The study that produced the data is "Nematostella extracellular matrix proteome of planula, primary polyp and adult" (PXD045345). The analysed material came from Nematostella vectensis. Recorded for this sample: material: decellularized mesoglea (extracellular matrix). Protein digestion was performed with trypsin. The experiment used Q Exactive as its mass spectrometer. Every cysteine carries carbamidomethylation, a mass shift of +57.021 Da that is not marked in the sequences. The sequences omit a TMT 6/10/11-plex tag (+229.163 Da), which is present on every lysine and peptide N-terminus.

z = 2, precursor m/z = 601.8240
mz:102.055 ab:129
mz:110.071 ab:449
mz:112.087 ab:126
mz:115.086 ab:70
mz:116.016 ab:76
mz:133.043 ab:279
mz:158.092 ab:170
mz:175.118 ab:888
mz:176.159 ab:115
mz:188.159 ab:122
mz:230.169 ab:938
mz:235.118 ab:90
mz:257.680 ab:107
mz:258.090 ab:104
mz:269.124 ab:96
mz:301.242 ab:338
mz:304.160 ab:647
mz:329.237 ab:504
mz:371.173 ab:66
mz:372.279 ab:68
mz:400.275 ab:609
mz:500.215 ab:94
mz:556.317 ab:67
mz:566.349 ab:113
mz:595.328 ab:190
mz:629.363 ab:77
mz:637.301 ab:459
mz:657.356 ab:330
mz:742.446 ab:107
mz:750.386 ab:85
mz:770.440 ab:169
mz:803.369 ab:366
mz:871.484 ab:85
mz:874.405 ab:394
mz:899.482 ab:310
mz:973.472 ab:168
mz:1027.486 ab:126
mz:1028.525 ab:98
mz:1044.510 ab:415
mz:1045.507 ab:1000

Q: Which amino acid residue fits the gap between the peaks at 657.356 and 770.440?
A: gap=113.084; residue=leucine or isoleucine (L/I); residue mass=113.084

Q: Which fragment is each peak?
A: 175.118 y_1 +R; 304.160 y_2 +E; 803.369 y_6; 874.405 y_7 +A; 329.237 b_1 +V; 400.275 b_2 +A; 657.356 b_4 +PC; 770.440 b_5 +L; 899.482 b_6 +E; 1028.525 b_7 +E; 158.092 y_1-NH3; 301.242 a_1; 372.279 a_2; 629.363 a_4; 742.446 a_5; 871.484 a_6; 258.090 internal PC; 371.173 internal PCL; 500.215 internal PCLE; 102.055 E immonium; 112.087 R-NH3 immonium; 133.043 C(cam) immonium; 230.169 whole tag

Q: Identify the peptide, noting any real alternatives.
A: VAPCLEER [high, 99%]